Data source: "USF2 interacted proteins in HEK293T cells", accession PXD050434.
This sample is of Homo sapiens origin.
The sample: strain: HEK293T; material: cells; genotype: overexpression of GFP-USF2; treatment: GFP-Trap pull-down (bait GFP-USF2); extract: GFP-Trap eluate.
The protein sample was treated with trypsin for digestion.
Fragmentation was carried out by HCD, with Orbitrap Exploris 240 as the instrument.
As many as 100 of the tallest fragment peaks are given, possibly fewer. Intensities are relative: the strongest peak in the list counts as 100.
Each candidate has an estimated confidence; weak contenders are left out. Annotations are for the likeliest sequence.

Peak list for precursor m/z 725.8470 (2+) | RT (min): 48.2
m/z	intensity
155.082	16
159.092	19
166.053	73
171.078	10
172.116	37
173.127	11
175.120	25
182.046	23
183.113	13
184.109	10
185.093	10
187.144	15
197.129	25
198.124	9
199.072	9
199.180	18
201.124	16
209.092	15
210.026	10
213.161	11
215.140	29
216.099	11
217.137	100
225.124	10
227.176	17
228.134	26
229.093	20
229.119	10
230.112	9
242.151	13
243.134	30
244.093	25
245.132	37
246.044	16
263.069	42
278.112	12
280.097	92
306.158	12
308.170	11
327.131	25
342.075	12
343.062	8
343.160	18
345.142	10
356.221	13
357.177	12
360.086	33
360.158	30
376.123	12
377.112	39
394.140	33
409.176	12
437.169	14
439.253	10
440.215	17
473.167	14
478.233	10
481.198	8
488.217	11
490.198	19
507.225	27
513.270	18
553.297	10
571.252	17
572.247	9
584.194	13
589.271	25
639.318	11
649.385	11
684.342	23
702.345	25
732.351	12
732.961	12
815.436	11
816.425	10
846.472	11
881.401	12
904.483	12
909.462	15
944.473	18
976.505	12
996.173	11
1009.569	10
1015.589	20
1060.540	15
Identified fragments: 166.05 y1 +M[+15.9949]; 280.10 y2 +N; 394.14 y3 +N; 507.23 y4 +L; 245.13 b2 +ML; 360.16 b3 +D; 488.22 b4 +Q; 589.27 b5 +T; 702.35 b6 +L; 815.44 b7 +L; 944.47 b8 +E; 216.10 y2-CH4SO; 263.07 y2-NH3; 377.11 y3-NH3; 490.20 y4-NH3; 571.25 b5-H2O; 572.25 b5-NH3; 684.34 b6-H2O; 217.14 a2; 327.13 int DQT-H2O; 345.14 int DQT; 356.22 int LLE; 357.18 int LDQ
Proposed peptides:
1) MLDQTLLELNNM[+15.9949] - 99%
Modifications: oxidation on M12 | Precursor error: -3.4 ppm | Share of listed intensity explained: 43% | Bond coverage: 10 of 11 | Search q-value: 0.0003